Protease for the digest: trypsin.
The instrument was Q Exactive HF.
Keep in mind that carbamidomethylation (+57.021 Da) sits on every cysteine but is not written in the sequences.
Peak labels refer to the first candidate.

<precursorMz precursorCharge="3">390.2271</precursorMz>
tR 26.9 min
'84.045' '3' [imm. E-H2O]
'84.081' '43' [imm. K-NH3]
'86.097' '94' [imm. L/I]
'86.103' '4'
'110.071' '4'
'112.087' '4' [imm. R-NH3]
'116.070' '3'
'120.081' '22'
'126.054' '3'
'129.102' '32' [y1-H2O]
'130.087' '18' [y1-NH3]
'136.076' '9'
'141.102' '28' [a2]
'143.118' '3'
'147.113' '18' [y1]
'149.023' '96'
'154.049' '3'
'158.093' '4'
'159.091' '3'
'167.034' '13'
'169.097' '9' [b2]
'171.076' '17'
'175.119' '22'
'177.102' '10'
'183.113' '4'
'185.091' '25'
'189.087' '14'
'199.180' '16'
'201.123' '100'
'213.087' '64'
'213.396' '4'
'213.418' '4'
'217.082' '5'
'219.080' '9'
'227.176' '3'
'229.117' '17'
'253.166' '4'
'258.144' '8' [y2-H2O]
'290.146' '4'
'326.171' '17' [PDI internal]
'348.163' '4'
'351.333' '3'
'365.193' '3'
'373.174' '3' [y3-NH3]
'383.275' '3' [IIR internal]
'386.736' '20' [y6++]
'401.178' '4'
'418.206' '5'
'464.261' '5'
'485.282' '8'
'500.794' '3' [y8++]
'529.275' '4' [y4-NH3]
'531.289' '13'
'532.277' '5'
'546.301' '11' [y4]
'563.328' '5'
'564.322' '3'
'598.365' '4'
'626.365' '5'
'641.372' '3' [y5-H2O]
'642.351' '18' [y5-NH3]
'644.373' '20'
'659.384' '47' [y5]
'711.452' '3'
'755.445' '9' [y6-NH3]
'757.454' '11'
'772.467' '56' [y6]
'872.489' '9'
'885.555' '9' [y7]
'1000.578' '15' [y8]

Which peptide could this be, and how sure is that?
APDIIIRNEK - confident

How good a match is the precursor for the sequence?
The computed m/z is 390.2277; the error is therefore -1.5 ppm.

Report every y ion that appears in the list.
y1, y4, y5, y6, y7 and y8.

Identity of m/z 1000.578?
Assignment for m/z 1000.578: y8, i.e. the last 8 residues (DIIIRNEK), charge 1+.